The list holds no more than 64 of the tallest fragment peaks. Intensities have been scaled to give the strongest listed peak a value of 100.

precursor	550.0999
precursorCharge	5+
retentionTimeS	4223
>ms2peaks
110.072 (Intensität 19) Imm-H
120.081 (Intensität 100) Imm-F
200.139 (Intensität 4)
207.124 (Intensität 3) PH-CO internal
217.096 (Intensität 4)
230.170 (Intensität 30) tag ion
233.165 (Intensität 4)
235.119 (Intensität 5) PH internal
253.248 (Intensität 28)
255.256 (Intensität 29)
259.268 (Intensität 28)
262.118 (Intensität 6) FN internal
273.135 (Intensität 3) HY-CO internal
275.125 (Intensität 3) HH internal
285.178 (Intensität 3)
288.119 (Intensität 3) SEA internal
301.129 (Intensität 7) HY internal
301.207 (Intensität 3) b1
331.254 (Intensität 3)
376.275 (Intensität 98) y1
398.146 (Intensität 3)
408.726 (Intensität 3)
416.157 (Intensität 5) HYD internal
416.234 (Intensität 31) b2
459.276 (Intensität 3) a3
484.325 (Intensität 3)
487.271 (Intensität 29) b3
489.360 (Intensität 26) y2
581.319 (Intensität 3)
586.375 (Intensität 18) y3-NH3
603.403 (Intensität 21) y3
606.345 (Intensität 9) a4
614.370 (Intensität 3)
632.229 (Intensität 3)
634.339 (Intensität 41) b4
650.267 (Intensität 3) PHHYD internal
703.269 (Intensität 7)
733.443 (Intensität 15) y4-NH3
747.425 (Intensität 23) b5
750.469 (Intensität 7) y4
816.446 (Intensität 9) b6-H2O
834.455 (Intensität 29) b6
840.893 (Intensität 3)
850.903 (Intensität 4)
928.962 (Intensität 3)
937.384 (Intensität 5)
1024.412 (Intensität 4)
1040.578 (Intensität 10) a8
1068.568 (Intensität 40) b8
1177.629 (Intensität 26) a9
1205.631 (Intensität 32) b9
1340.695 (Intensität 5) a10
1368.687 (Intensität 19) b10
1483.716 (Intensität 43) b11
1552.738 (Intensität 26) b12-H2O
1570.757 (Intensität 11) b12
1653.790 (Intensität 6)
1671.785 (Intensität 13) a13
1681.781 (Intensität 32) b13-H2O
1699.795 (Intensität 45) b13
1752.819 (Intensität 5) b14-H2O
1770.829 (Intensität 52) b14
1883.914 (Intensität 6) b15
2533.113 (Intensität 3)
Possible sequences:
  [TMT6plex]-AN[Deamidated]AFLSPHHYDSEAILFNIK[TMT6plex], 99%
Modified residues: a TMT 6/10/11-plex tag on the N-terminus, deamidation on N2 and a TMT 6/10/11-plex tag on K20
Calculated monoisotopic mass: 2745.4532 Da
Precursor error: +3.6 ppm
Intensity explained: 86%
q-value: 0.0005
Protein's organism: Pisum sativum
Measured neutral mass: 2745.463 Da
Residues the ladder does not order: P7-H8

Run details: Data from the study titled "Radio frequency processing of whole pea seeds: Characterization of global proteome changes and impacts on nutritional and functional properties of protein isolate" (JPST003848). The sample under study is from Lathyrus oleraceus subsp. oleraceus. The proteins were cleaved with trypsin. The experiment used Q Exactive as its mass spectrometer.